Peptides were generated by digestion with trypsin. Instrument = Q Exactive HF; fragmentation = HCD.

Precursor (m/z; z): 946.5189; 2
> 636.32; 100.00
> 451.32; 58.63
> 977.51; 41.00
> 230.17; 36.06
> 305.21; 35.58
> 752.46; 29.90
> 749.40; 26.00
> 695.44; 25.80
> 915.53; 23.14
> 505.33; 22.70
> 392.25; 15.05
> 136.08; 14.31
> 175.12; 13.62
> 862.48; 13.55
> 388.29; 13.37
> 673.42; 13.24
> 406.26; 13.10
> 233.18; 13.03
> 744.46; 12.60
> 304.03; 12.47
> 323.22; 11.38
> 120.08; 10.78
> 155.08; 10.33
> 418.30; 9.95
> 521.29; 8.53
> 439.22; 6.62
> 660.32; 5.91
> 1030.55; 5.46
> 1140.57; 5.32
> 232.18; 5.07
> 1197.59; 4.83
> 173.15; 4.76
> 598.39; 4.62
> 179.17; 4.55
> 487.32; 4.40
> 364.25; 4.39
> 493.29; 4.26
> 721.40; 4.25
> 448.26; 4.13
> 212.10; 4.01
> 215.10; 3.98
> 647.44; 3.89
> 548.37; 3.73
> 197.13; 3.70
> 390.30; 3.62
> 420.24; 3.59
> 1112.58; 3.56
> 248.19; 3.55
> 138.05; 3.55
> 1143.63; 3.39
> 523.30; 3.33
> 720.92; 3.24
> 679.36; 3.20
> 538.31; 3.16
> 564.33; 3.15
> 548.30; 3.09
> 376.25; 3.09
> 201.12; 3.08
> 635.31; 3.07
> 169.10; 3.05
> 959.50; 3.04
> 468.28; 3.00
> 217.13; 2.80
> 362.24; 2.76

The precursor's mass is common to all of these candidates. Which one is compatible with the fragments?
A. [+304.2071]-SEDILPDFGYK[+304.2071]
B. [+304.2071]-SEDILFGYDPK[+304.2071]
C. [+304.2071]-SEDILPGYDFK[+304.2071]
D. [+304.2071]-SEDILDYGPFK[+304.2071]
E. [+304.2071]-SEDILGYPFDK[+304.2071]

[+304.2071]-SEDILDYGPFK[+304.2071] (D). Series b and y, matched ions: 8 for A, 9 for B, 9 for C, 15 for D and 8 for E.

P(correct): 99%
Explained peaks: 451.32 (y1), 598.39 (y2), 695.44 (y3), 752.46 (y4), 915.53 (y5), 1030.55 (y6), 1143.63 (y7), 392.25 (b1), 521.29 (b2), 636.32 (b3), 749.40 (b4), 862.48 (b5), 977.51 (b6), 1140.57 (b7), 1197.59 (b8), 959.50 (b6-H2O), 364.25 (a1), 493.29 (a2), 721.40 (a4), 1112.58 (a7), 155.08 (int. GP), 120.08 (immonium F), 136.08 (immonium Y), 305.21 (intact tag)